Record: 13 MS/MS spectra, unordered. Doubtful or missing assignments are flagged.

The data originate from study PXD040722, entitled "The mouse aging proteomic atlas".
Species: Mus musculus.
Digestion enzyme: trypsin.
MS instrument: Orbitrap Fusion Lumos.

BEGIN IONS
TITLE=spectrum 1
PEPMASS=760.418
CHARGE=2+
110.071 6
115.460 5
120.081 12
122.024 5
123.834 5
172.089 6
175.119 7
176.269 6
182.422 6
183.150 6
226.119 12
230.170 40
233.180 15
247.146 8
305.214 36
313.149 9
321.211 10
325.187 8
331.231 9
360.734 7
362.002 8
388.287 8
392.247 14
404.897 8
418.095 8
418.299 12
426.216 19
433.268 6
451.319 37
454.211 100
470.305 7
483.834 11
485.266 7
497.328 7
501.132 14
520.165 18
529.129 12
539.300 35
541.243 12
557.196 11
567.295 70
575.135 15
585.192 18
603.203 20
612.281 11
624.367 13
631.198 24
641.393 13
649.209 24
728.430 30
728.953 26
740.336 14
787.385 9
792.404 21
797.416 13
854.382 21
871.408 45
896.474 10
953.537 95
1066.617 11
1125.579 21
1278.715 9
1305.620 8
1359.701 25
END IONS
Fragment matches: 451.319 y1 +K[+304.2071], 641.393 y2 +W[+3.9949], 728.430 y3 +S, 953.537 y5 +PQ, 1066.617 y6 +I, 454.211 b1 +[+304.2071]-C[+45.9877], 567.295 b2 +I, 792.404 b4 +PQ, 624.367 y2-NH3, 426.216 a1, 539.300 a2, 313.149 int PQS, 305.214 whole tag
Top candidate: [+304.2071]-C[+45.9877]IPQSW[+3.9949]K[+304.2071] (about even, 40%)

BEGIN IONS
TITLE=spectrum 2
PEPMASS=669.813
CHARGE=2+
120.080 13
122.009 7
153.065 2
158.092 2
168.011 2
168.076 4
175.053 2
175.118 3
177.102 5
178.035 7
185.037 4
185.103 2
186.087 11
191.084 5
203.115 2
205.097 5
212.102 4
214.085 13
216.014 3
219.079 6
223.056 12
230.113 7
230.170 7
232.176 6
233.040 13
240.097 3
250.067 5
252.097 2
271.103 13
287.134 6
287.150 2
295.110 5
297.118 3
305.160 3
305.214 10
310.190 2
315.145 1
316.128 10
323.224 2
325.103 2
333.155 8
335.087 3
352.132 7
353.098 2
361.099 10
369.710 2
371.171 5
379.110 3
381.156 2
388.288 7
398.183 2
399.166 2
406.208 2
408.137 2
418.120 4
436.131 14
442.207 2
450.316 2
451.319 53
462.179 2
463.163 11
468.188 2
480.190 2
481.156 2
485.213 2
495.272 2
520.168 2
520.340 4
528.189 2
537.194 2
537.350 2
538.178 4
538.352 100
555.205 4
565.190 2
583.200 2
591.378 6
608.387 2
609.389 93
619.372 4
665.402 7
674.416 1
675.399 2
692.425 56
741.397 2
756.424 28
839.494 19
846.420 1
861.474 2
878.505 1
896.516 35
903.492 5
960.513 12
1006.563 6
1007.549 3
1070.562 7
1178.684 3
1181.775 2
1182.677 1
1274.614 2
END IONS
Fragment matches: 451.319 y1 +K[+304.2071], 538.352 y2 +S, 609.389 y3 +A, 756.424 y4 +M[+15.9949], 903.492 y5 +F, 960.513 y6 +G, 379.110 b3 +C[+45.9877]TQ, 436.131 b4 +G, 583.200 b5 +F, 520.340 y2-H2O, 591.378 y3-H2O, 692.425 y4-CH4SO, 369.710 y4-H2O++, 839.494 y5-CH4SO, 896.516 y6-CH4SO, 1070.562 y7-H2O, 233.040 b2-H2O, 361.099 b3-H2O, 418.120 b4-H2O, 565.190 b5-H2O, 122.009 a1, 223.056 a2, 408.137 a4, 555.205 a5, 158.092 int QG-CO, 177.102 int GF-CO, 186.087 int QG, 191.084 int M[+15.9949]A-CO, 205.097 int GF, 212.102 int TQ-H2O, 219.079 int M[+15.9949]A, 230.113 int TQ, 287.134 int TQG, 295.110 int FM[+15.9949], 333.155 int QGF, 352.132 int GFM[+15.9949], 480.190 int QGFM[+15.9949], 120.080 imm. F, 305.214 whole tag
Top candidate: C[+45.9877]TQGFM[+15.9949]ASK[+304.2071] (highly likely, 90%)

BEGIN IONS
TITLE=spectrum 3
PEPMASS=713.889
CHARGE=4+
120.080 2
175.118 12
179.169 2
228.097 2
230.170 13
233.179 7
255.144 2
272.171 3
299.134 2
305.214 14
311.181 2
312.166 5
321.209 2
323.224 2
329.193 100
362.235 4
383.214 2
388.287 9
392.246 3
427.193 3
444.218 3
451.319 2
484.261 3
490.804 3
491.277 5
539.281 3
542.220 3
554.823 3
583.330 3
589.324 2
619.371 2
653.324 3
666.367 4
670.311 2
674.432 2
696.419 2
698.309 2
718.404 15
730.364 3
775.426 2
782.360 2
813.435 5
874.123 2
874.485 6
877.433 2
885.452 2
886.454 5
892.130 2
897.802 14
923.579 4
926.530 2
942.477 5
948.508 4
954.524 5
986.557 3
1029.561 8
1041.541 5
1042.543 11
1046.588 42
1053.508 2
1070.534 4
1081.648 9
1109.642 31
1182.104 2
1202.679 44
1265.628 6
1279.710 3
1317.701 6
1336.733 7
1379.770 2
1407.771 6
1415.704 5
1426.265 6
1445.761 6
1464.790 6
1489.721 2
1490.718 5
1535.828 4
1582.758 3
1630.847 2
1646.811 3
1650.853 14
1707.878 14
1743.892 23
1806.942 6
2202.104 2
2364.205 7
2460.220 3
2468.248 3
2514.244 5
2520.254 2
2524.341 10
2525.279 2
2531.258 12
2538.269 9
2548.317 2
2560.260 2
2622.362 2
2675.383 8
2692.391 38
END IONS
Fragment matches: 175.118 y1 +R, 272.171 y2 +P, 329.193 y3 +G, 444.218 y4 +D, 1046.588 y7 +P[Oxidation]GK[TMTpro], 1202.679 y9 +GV, 1317.701 y10 +D, 1445.761 y12 +GA, 1630.847 y15 +GGA, 1743.892 y16 +P[Oxidation], 362.235 b1 +[TMTpro]-G, 491.277 b2 +E, 923.579 b3 +K[TMTpro], 490.804 b4++ +G, 1109.642 b5 +E, 1279.710 b7 +P[Oxidation]G, 1336.733 b8 +G, 1407.771 b9 +A, 1464.790 b10 +G, 1535.828 b11 +A, 1650.853 b12 +D, 1707.878 b13 +G, 1806.942 b14 +V, 2524.341 b18, 255.144 y2-NH3, 311.181 y3-H2O, 312.166 y3-NH3, 427.193 y4-NH3, 1029.561 y7-NH3, 1081.648 a5, 1379.770 a9, 228.097 int P[Oxidation]GG, 299.134 int P[Oxidation]GGA, 619.371 int EK[TMTpro]G, 718.404 int P[Oxidation]GK[TMTpro]D, 775.426 int P[Oxidation]GK[TMTpro]DG, 305.214 whole tag
Top candidate: [TMTpro]-GEK[TMTpro]GEP[Oxidation]GGAGADGVP[Oxidation]GK[TMTpro]DGPR (more likely than not, 75%)

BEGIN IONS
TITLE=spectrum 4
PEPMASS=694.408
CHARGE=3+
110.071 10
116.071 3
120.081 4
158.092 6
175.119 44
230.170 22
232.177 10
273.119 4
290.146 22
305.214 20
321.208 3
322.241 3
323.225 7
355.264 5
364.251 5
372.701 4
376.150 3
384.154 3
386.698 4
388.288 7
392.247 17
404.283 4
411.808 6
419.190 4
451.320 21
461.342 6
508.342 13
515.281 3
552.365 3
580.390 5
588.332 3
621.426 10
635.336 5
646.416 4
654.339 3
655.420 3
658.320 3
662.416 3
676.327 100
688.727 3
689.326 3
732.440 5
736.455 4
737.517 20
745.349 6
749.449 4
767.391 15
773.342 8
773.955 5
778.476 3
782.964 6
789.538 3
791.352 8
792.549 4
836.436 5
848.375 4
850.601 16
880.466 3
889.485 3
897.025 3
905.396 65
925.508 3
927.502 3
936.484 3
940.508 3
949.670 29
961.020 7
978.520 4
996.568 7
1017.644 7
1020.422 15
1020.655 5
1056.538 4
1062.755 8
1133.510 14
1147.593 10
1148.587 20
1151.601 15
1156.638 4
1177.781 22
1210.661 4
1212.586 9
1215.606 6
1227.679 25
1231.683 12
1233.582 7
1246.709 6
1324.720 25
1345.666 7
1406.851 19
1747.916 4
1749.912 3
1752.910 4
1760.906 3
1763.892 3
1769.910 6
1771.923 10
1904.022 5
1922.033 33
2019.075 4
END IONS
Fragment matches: 175.119 y1 +R, 290.146 y2 +D, 419.190 y3 +E, 676.327 y6 +GTV, 791.352 y7 +N[Deamidated], 848.375 y8 +G, 905.396 y9 +G, 737.517 b1 +[TMTpro]-K[TMTpro], 850.601 b2 +L, 949.670 b3 +V, 1062.755 b4 +I, 158.092 y1-NH3, 273.119 y2-NH3, 658.320 y6-H2O, 773.342 y7-H2O, 580.390 b5-NH3++, 773.955 b10-NH3++, 688.727 precursor-NH3+++, 305.214 whole tag
Top candidate: [TMTpro]-K[TMTpro]LVINGGN[Deamidated]GTVEDR (highly likely, 90%)

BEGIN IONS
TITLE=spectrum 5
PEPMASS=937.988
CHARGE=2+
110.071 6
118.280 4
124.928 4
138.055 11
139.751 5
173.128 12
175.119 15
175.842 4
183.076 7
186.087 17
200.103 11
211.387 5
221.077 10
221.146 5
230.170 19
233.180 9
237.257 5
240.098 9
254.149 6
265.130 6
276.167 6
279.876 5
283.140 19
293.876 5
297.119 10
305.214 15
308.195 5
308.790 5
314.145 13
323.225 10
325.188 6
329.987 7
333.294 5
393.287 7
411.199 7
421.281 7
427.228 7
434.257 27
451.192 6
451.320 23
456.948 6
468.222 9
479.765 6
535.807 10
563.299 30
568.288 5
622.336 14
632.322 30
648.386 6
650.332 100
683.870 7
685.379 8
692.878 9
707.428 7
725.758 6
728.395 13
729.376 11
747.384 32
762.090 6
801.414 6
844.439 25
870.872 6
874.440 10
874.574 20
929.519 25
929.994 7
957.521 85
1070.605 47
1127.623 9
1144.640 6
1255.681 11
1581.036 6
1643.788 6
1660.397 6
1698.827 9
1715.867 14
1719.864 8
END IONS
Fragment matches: 221.077 y2 +SD, 434.257 b1 +[TMTpro]-E, 563.299 b2 +E, 650.332 b3 +S, 747.384 b4 +P, 844.439 b5 +P, 957.521 b6 +L, 1070.605 b7 +I, 1127.623 b8 +G, 1255.681 b9 +Q, 632.322 b3-H2O, 729.376 b4-H2O, 622.336 a3, 186.087 int GQ, 200.103 int QA, 308.195 int PPL, 314.145 int GQQ, 421.281 int PPLI, 427.228 int IGQQ, 305.214 whole tag
Top candidate: [TMTpro]-EESPPLIGQQATVSD (almost certain, 99%)

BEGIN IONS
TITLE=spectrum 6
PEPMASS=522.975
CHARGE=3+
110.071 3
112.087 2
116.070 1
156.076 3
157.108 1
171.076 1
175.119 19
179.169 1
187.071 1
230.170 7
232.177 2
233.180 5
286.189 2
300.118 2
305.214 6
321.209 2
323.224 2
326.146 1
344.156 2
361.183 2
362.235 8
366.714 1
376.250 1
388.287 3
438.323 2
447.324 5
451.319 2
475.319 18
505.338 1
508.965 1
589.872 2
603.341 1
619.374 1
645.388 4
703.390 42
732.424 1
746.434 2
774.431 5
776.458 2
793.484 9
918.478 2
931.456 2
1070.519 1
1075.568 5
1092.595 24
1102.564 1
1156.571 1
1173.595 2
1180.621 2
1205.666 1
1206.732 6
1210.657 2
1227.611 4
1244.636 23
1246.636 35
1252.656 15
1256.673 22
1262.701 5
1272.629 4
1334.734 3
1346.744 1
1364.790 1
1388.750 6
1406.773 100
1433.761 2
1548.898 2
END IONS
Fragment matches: 175.119 y1 +R, 361.183 y3 +GE, 793.484 y4 +K[TMTpro], 1092.595 y7 +P[Oxidation]GE, 603.341 y8++ +L, 362.235 b1 +[TMTpro]-G, 475.319 b2 +L, 645.388 b4 +P[Oxidation]G, 774.431 b5 +E, 1206.732 b6 +K[TMTpro], 157.108 y1-H2O, 344.156 y3-NH3, 776.458 y4-NH3, 1075.568 y7-NH3, 447.324 a2, 746.434 a5, 300.118 int P[Oxidation]GE, 619.374 int GEK[TMTpro], 732.424 int P[Oxidation]GEK[TMTpro], 918.478 int P[Oxidation]GEK[TMTpro]GE, 112.087 imm. R-NH3, 305.214 whole tag
Top candidate: [TMTpro]-GLP[Oxidation]GEK[TMTpro]GER (about even, 50%) / [TMTpro]-GIP[Oxidation]GEK[TMTpro]GER (less likely, 25%)

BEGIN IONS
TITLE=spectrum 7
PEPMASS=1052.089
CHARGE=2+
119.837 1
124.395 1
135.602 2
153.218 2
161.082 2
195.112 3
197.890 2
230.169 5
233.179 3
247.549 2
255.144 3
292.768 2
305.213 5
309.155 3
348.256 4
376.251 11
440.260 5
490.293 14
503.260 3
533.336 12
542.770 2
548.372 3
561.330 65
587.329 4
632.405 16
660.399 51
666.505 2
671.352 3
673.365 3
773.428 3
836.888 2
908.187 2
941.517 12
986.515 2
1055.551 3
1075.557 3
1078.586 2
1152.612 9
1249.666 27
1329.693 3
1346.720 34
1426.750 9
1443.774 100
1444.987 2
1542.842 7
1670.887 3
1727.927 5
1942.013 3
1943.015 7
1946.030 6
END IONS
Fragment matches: 440.260 y4, 587.329 y5 +F, 773.428 y7 +VS, 941.517 y9 +PA, 1152.612 y11 +PN, 1249.666 y12 +P, 1346.720 y13 +P, 1443.774 y14 +P, 1542.842 y15 +V, 1670.887 y17 +GA, 1727.927 y18 +G, 376.251 b1 +[TMTpro]-A, 490.293 b3 +GG, 561.330 b4 +A, 660.399 b5 +V, 255.144 y2-NH3, 1329.693 y13-NH3, 1426.750 y14-NH3, 348.256 a1, 533.336 a4, 632.405 a5, 195.112 int PP, 309.155 int PPN, 503.260 int PPPPN, 305.213 whole tag
Top candidate: [TMTpro]-AGGAVPPPPNPAVSFPAPR (almost certain, 99%)

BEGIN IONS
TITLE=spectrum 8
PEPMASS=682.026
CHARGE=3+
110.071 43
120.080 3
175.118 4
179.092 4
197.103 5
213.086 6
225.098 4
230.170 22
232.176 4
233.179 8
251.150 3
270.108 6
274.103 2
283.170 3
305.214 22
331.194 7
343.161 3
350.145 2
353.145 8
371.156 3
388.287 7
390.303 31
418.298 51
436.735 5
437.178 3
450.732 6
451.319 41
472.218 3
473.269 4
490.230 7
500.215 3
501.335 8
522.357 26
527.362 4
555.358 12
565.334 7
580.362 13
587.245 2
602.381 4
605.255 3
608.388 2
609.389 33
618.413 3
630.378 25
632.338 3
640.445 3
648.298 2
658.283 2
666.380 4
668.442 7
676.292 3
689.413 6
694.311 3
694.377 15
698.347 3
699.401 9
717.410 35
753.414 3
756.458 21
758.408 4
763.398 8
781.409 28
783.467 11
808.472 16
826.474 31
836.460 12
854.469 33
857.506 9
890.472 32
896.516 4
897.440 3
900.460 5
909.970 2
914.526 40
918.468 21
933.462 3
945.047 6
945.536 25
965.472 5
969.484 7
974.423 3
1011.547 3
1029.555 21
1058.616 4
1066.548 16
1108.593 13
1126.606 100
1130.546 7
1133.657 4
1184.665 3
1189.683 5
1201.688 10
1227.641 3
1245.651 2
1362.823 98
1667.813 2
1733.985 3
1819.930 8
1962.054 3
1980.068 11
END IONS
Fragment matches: 451.319 y1 +K[TMTpro], 522.357 y2 +A, 609.389 y3 +S, 756.458 y4 +F, 857.506 y5 +T, 914.526 y6 +G, 1029.555 y7 +N[Deamidated], 1126.606 y8 +P, 632.338 y9++ +H, 418.298 b1 +[TMTpro]-I, 565.334 b2 +M[Oxidation], 694.377 b3 +E, 781.409 b4 +S, 918.468 b5 +H, 1130.546 b7 +PN[Deamidated], 896.516 y6-H2O, 1011.547 y7-H2O, 1108.593 y8-H2O, 1245.651 y9-H2O, 501.335 b2-CH4SO, 630.378 b3-CH4SO, 717.410 b4-CH4SO, 763.398 b4-H2O, 854.469 b5-CH4SO, 900.460 b5-H2O, 450.732 b5-H2O++, 1066.548 b7-CH4SO, 390.303 a1, 666.380 a3, 753.414 a4, 890.472 a5, 197.103 int SH-CO, 213.086 int PN[Deamidated], 225.098 int SH, 270.108 int PN[Deamidated]G, 274.103 int N[Deamidated]GT, 350.145 int HPN[Deamidated], 371.156 int PN[Deamidated]GT, 437.178 int SHPN[Deamidated], 605.255 int PN[Deamidated]GTFS, 110.071 imm. H, 120.080 imm. F, 305.214 whole tag
Top candidate: [TMTpro]-IM[Oxidation]ESHPN[Deamidated]GTFSAK[TMTpro] (almost certain, 99%)

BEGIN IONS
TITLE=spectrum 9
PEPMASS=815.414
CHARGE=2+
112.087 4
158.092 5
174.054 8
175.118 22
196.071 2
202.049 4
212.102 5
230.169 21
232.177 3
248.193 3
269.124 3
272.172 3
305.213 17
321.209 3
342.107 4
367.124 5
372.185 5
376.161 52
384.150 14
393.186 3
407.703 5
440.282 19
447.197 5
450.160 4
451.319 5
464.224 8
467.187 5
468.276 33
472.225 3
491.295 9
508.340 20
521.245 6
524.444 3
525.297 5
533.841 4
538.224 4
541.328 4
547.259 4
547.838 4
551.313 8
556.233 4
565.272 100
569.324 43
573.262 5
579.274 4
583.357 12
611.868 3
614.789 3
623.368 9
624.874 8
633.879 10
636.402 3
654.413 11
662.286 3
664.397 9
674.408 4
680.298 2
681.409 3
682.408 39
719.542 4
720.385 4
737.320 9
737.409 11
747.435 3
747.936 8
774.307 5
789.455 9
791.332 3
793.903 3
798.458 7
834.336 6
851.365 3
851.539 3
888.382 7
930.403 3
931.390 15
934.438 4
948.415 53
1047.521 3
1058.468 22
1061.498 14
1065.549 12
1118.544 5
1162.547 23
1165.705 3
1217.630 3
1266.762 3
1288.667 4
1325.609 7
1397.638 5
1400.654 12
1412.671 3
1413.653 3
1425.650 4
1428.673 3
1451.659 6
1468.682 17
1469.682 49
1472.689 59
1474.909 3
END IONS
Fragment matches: 175.118 y1 +R, 393.186 y2 +W[Dioxidation], 464.224 y3 +A, 565.272 y4 +T, 680.298 y5 +D, 737.320 y6 +G, 851.365 y7 +N, 948.415 y8 +P, 1061.498 y9 +L, 1162.547 y10 +T, 468.276 b1 +[TMTpro]-Y, 569.324 b2 +T, 682.408 b3 +L, 1065.549 b7, 158.092 y1-NH3, 376.161 y2-NH3, 447.197 y3-NH3, 547.259 y4-H2O, 662.286 y5-H2O, 834.336 y7-NH3, 930.403 y8-H2O, 931.390 y8-NH3, 573.262 y10-NH3++, 551.313 b2-H2O, 664.397 b3-H2O, 440.282 a1, 541.328 a2, 654.413 a3, 212.102 int PN, 269.124 int PNG, 384.150 int PNGD, 556.233 int PNGDTA, 112.087 imm. R-NH3, 305.213 whole tag
Top candidate: [TMTpro]-YTLPNGDTAW[Dioxidation]R (highly likely, 90%)

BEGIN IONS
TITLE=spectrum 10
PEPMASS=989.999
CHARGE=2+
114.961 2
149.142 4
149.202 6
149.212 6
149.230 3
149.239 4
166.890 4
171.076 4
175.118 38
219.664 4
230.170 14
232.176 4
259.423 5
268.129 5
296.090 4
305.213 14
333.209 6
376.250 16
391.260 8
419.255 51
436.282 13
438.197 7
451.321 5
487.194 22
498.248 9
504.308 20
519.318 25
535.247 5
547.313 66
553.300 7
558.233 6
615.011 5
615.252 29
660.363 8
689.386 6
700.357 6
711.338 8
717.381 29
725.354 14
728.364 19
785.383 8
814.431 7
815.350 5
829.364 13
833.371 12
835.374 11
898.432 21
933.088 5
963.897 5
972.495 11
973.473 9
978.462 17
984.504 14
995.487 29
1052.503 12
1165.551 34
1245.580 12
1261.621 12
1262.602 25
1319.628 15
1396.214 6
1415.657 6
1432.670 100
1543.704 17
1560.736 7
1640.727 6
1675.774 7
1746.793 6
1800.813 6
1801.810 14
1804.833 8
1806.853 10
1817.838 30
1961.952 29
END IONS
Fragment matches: 175.118 y1 +R, 728.364 y8, 785.383 y9 +G, 898.432 y10 +P[Oxidation], 995.487 y11 +P, 498.248 y11++, 1052.503 y12 +G, 1165.551 y13 +P[Oxidation], 1262.602 y14 +P, 1319.628 y15 +G, 1432.670 y16 +P[Oxidation], 1560.736 y17 +Q, 419.255 b1 +[TMTpro]-N, 547.313 b2 +Q, 660.363 b3 +P[Oxidation], 717.381 b4 +G, 814.431 b5 +P, 984.504 b7 +P[Oxidation]G, 711.338 y8-NH3, 978.462 y11-NH3, 1245.580 y14-NH3, 1415.657 y16-NH3, 1543.704 y17-NH3, 700.357 b4-NH3, 391.260 a1, 519.318 a2, 689.386 a4, 171.076 int P[Oxidation]G, 268.129 int P[Oxidation]GP, 438.197 int P[Oxidation]GPP[Oxidation]G, 535.247 int P[Oxidation]GPP[Oxidation]GP, 305.213 whole tag
Top candidate: [TMTpro]-NQP[Oxidation]GPP[Oxidation]GPP[Oxidation]GPP[Oxidation]GSAGAR (more likely than not, 70%)

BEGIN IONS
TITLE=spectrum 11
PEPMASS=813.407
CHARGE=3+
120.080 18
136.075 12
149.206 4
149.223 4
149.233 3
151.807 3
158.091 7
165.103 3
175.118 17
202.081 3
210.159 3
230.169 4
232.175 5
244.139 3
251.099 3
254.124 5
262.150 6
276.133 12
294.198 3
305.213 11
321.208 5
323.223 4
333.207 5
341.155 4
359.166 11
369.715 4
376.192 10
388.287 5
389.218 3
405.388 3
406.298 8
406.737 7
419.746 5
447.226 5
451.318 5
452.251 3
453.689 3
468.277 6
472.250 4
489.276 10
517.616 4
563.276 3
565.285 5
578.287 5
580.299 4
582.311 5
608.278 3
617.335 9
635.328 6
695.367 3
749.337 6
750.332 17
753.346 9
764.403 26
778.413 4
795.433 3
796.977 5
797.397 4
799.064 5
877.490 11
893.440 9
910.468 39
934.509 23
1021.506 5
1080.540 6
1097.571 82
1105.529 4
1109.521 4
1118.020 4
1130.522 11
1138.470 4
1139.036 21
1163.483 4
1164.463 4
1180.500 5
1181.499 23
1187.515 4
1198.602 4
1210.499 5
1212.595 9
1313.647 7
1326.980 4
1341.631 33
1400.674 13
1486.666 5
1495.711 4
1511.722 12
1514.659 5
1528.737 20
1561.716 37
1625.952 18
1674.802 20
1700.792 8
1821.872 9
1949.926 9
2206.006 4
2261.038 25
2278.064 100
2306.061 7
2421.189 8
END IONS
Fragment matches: 175.118 y1 +R, 262.150 y2 +S, 376.192 y3 +N, 489.276 y4 +I, 617.335 y5 +Q, 764.403 y6 +F, 877.490 y7 +I, 934.509 y8 +G, 1097.571 y9 +Y, 1212.595 y10 +D, 1313.647 y11 +T, 1400.674 y12 +S, 1528.737 y13 +Q, 1700.792 y15 +GD, 468.277 b1 +[TMTpro]-Y, 369.715 b3++ +NR, 910.468 b5 +GD, 1341.631 b9, 1561.716 b11 +YG, 1674.802 b12 +I, 1821.872 b13 +F, 1949.926 b14 +Q, 158.091 y1-NH3, 244.139 y2-H2O, 359.166 y3-NH3, 472.250 y4-NH3, 1080.540 y9-NH3, 778.413 b4-NH3, 389.218 b4-H2O++, 893.440 b5-NH3, 447.226 b5-NH3++, 1021.506 b6-NH3, 202.081 int NS, 276.133 int FQ, 120.080 imm. F, 136.075 imm. Y, 305.213 whole tag
Top candidate: [TMTpro]-YNRGDQSTDYGIFQINSR (almost certain, 99%)

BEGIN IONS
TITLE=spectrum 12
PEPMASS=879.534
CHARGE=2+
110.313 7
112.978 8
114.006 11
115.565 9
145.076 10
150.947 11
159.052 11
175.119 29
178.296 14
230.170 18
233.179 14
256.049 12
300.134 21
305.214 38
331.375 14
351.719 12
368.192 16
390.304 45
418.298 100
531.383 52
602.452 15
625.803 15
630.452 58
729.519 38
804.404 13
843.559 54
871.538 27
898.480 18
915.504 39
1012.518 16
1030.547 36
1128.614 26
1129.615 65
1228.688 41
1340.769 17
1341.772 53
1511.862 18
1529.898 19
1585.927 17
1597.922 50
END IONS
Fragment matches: 175.119 y1 +R, 915.504 y7, 1128.614 y9 +VN, 1340.769 y11 +LV, 418.298 b1 +[TMTpro]-L, 531.383 b2 +L, 630.452 b3 +V, 729.519 b4 +V, 843.559 b5 +N, 898.480 y7-NH3, 1012.518 y8-NH3, 390.304 a1, 602.452 a3, 300.134 int PW[Oxidation], 305.214 whole tag
Top candidate: [TMTpro]-LLVVNPW[Oxidation]LTQVR (about even, 40%) / [TMTpro]-LLVVNP[Oxidation]WLTQVR (less likely, 35%)

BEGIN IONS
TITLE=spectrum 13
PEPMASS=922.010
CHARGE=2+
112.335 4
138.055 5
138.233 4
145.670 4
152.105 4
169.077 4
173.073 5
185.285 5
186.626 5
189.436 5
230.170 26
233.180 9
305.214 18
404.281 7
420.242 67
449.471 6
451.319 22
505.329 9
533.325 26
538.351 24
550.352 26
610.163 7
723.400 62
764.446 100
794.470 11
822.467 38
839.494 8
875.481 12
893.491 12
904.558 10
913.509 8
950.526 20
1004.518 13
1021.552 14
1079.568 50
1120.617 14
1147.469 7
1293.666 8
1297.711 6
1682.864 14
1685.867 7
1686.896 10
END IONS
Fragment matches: 451.319 y1 +K[TMTpro], 538.351 y2 +S, 764.446 y4 +PE, 893.491 y5 +E, 1021.552 y6 +Q, 1120.617 y7 +V, 420.242 b1 +[TMTpro]-D, 533.325 b2 +I, 723.400 b3 +W[Trp->Kynurenin], 822.467 b4 +V, 950.526 b5 +Q, 1079.568 b6 +E, 875.481 y5-H2O, 1004.518 y6-NH3, 1293.666 y8-NH3, 505.329 a2, 794.470 a4, 305.214 whole tag
Top candidate: [TMTpro]-DIW[Trp->Kynurenin]VQEPESK[TMTpro] (highly likely, 90%)